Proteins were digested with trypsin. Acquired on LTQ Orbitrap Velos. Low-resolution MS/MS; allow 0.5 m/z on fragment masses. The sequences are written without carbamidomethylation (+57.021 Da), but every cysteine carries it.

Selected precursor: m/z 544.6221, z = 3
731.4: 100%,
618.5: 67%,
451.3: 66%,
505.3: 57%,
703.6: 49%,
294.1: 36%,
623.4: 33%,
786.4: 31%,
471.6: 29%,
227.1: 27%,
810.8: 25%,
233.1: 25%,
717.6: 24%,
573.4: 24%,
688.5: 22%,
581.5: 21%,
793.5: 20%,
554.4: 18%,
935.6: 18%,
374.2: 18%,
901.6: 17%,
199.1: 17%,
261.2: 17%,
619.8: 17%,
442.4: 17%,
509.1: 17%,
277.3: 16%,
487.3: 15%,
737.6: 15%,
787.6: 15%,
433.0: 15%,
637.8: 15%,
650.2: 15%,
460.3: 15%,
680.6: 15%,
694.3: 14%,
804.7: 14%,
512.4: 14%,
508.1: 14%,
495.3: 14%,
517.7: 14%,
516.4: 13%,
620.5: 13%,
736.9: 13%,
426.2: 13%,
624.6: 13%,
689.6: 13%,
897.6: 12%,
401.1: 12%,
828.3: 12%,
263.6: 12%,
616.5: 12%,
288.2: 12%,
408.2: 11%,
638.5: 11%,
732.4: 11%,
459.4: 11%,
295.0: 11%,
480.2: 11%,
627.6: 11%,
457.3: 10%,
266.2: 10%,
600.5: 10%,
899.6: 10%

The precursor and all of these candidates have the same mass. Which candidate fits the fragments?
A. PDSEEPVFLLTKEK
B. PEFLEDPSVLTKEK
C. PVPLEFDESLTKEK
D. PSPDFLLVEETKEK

Option: B; peptide: PEFLEDPSVLTKEK. Ion types: b and y; matched: 4 for A, 15 for B, 3 for C and 2 for D.

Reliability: very high, 99%
Peaks accounted for: 505.3 y4; 618.5 y5 +L; 717.6 y6 +V; 901.6 y8 +PS; 451.3 y8(2+); 509.1 y9(2+) +D; 573.4 y10(2+) +E; 703.6 y12(2+) +FL; 227.1 b2 +PE; 374.2 b3 +F; 487.3 b4 +L; 616.5 b5 +E; 731.4 b6 +D; 828.3 b7 +P; 732.4 b6 iso1